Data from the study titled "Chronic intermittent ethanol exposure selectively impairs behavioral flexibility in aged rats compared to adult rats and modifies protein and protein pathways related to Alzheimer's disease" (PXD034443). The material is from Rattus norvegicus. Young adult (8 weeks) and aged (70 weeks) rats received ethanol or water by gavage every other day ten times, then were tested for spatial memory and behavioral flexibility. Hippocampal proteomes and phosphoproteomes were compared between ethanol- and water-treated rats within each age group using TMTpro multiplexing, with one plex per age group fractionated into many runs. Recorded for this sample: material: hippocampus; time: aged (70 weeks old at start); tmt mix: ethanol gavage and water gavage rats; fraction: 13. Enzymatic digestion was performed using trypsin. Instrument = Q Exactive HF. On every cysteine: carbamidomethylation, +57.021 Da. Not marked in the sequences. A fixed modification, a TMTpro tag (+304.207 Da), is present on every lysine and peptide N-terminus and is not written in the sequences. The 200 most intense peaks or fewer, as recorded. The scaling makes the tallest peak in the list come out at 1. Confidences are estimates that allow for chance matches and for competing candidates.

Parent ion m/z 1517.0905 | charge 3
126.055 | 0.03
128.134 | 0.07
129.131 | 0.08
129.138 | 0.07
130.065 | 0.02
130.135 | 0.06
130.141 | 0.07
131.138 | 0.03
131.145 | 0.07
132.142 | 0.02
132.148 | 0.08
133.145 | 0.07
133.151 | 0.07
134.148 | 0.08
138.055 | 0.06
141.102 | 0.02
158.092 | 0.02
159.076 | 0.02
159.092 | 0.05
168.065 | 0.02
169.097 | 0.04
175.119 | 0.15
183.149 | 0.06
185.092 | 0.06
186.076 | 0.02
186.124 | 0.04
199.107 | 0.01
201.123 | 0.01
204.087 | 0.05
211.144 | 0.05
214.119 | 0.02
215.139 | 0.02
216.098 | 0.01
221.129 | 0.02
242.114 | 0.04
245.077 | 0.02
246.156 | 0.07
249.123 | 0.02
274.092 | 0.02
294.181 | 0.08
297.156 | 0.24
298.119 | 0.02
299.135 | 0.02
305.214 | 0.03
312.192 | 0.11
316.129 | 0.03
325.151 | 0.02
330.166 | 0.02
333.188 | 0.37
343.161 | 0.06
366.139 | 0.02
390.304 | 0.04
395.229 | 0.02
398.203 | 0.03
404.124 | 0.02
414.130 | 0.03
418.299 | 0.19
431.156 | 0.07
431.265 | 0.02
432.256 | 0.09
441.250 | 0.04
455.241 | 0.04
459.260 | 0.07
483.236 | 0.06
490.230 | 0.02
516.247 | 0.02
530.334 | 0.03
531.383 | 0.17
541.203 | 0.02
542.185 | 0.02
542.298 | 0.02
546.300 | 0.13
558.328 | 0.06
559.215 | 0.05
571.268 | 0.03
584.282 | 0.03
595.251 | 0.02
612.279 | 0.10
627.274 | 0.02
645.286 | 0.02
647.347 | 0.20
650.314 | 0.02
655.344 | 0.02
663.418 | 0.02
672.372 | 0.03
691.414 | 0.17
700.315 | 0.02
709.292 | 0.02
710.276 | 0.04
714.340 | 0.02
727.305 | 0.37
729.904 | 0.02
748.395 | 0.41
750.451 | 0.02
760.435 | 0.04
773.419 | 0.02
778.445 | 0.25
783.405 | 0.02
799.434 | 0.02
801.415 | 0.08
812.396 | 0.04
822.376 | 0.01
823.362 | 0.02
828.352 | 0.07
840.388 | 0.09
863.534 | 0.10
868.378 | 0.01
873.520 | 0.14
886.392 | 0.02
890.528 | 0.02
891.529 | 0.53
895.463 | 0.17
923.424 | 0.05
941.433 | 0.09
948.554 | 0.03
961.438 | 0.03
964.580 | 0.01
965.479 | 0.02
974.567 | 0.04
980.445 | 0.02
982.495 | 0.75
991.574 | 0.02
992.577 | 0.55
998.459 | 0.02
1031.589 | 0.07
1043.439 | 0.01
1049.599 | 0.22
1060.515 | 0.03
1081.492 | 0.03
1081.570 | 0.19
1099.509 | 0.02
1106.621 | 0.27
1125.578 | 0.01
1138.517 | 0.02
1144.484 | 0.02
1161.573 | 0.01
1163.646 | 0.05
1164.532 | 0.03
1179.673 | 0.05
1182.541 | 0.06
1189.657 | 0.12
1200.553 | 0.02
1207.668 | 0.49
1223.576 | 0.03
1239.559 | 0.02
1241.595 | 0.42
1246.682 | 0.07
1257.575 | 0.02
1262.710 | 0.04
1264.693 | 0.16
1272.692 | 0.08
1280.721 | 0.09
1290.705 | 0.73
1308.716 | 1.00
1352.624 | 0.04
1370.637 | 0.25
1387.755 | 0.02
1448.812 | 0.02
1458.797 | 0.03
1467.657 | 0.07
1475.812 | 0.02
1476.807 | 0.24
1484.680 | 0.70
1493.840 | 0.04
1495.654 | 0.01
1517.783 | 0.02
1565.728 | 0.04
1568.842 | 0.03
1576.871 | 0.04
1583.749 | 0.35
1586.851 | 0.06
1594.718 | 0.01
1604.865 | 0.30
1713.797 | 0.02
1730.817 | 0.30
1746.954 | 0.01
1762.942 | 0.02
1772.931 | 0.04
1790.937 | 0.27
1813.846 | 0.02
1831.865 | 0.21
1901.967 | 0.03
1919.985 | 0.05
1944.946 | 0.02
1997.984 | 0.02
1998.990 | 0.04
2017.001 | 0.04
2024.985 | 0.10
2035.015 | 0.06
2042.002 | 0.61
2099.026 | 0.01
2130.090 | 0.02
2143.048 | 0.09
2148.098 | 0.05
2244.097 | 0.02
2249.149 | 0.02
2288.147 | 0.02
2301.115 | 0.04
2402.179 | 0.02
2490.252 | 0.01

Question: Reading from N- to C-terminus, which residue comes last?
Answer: R, that is, arginine.

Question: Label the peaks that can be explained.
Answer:
y1+ +R	175.119
y2+ +A	246.156
y3+ +S	333.188
y4+ +V	432.256
y5+ +N	546.300
y6+ +T	647.347
y7+ +T	748.395
y8+ +F	895.463
y9+ +S	982.495
y10+ +V	1081.570
y11+ +C	1241.595
y12+ +E	1370.637
y13+ +N	1484.680
y14+ +V	1583.749
y15+ +F	1730.817
y16+ +T	1831.865
y17+ +L	1944.946
y18+ +P	2042.002
y19+ +T	2143.048
y20+ +T	2244.097
y21+ +G	2301.115
y22+ +T	2402.179
b1+ +L	418.299
b2+ +L	531.383
b3+ +C	691.414
b4+ +S	778.445
b5+ +I	891.529
b6+ +T	992.577
b7+ +G	1049.599
b8+ +G	1106.621
b9+ +T	1207.668
b10+ +T	1308.716
b12+ +PA	1476.807
b13+ +Q	1604.865
b14+ +W	1790.937
b15+ +E	1919.985
b16+ +D	2035.015
b17+ +I	2148.098
b18+ +T	2249.149
y1-NH3+	158.092
y9-NH3++	483.236
y11-H2O+	1223.576
y12-H2O+	1352.624
y13-NH3+	1467.657
y14-H2O+	1565.728
y15-NH3+	1713.797
y16-H2O+	1813.846
y18-NH3+	2024.985
b4-H2O+	760.435
b5-H2O+	873.520
b6-H2O+	974.567
b7-H2O+	1031.589
b9-H2O+	1189.657
b10-H2O+	1290.705
b11-H2O+	1387.755
b12-H2O+	1458.797
b13-H2O+	1586.851
b14-H2O+	1772.931
b15-H2O+	1901.967
b16-H2O+	2017.001
b17-H2O+	2130.090
b19-H2O+	2288.147
b21-H2O+	2490.252
a1+	390.304
a3+	663.418
a4+	750.451
a5+	863.534
a6+	964.580
a9+	1179.673
a10+	1280.721
a12+	1448.812
a13+	1576.871
a14+	1762.942
int(PA-CO)	141.102
int(TG)	159.076
int(PA)	169.097
int(PL-CO)	183.149
int(VN-CO)	186.124
int(TP)	199.107
int(SI)	201.123
int(PL)	211.144
int(VN)	214.119
int(IT)	215.139
int(TN)	216.098
int(TF-CO)	221.129
int(ED)	245.077
int(TF)	249.123
int(TPL-H2O)	294.181
int(PAQ)	297.156
int(WE-H2O)	298.119
int(TPL)	312.192
int(WE)	316.129
int(VNE-H2O)	325.151
int(DIT)	330.166
int(VNE)	343.161
int(TPAQ)	398.203
int(NEC)	404.124
int(WED)	431.156
int(PLTF)	459.260
int(FVNE)	490.230
int(PLTFV)	558.328
int(QWED)	559.215
int(PAQWE)	612.279
int(PLTFVN)	672.372
int(PAQWED)	727.305
Imm-W	159.092
whole tag	305.214
reporter ion	128.134
reporter ion	129.131
reporter ion	129.138
reporter ion	130.135
reporter ion	130.141
reporter ion	131.138
reporter ion	131.145
reporter ion	132.142
reporter ion	132.148
reporter ion	133.145
reporter ion	133.151
reporter ion	134.148

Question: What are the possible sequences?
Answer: LLCSITGGTTPAQWEDITGTTPLTFVNECVSFTTNVSAR
Assignment confidence: near certain
Lower-ranked matches: none close

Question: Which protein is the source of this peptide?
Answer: Ankyrin 2 (Ank2, F1M5N3), residues 1223 to 1261 (other genes whose proteins hold it: 1).

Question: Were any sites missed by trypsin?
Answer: The peptide contains none.